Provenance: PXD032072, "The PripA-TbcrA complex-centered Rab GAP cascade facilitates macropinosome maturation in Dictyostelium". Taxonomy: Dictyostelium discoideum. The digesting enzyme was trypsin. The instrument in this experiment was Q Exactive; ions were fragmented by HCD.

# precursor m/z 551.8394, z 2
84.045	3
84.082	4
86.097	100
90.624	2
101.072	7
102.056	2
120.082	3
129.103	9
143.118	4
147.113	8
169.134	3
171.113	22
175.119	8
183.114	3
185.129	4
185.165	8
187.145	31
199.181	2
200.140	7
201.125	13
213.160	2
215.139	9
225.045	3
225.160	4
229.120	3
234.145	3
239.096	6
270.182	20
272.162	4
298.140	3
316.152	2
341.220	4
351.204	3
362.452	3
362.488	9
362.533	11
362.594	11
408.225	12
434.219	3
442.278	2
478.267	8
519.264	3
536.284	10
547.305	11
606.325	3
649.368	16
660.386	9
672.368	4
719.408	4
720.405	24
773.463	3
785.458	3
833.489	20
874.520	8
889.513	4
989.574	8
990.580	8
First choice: IGVLALQGGFK [99%]
PTMs: none
Calculated mass: 1101.6546 Da
Share of listed intensity explained: 59%
Bond coverage: 9 of 10
Precursor neutral mass: 1101.664 Da
Stretches of unproven order: G9-F10
Marked peaks:
| m/z | ion |
|---|---|
| 86.097 | immonium L/I |
| 720.405 | y(7) |
| 171.113 | b(2) |
| 270.182 | b(3) |
| 833.489 | y(8) |
| 649.368 | y(6) |
| 408.225 | y(4) |
| 536.284 | y(5) |
| 129.103 | y(1)-18 |
| 990.580 | y(10)+i |
| 989.574 | y(10) |
| 147.113 | y(1) |
| 185.165 | internal VL-28 |
| 101.072 | immonium Q |
| 185.129 | internal LA |
| 341.220 | internal GVLA |
| 143.118 | a(2) |
| 84.082 | immonium K-17 |
| 351.204 | y(3) |
| 120.082 | immonium F |
| 84.045 | immonium Q-17 |
| 213.160 | internal VL |
Likely also present: EVTLILMQR (2+, m/z 551.82): y(1) 175.119, b(2) 229.120, y(3) 434.219, y(4) 547.305, y(5) 660.386, y(7) 874.520